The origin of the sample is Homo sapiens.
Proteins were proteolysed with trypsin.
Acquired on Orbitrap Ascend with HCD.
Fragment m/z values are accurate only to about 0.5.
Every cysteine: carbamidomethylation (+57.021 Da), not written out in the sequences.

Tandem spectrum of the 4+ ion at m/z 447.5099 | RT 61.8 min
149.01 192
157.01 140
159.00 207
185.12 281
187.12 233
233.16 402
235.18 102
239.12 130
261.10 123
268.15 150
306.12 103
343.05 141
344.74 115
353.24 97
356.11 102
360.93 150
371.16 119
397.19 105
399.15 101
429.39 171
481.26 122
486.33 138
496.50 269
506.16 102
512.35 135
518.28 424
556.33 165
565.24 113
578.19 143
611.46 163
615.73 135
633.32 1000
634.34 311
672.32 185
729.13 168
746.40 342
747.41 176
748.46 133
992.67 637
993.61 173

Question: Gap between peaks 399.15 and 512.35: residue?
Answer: The spacing comes out at 113.20. That corresponds to leucine or isoleucine (L/I), residue mass 113.08.

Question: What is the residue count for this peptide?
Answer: Peptide length = 16 residues.

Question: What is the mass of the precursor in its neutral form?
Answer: Multiplying (m/z − 1.00728) by 4 gives a neutral mass of 1786.010 Da.

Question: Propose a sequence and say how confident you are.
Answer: SAATLITHPFHVITLR(+10)
Assignment confidence: confident
Alternatives: none

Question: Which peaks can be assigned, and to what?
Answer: b2 (159.00); y1 (185.12); y3 (399.15); y12³⁺ (486.33); y4 (512.35); y9-H2O²⁺ (556.33); y9²⁺ (565.24); y5 (611.46); y10²⁺ (615.73); y11²⁺ (672.32); y12²⁺ (729.13); y6 (748.46); y8 (992.67); y8 M+1 (993.61)

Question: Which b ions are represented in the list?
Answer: b2.

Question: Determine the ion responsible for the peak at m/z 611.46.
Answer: m/z 611.46 is due to y5, that is, the last 5 residues (VITLR), charge 1+.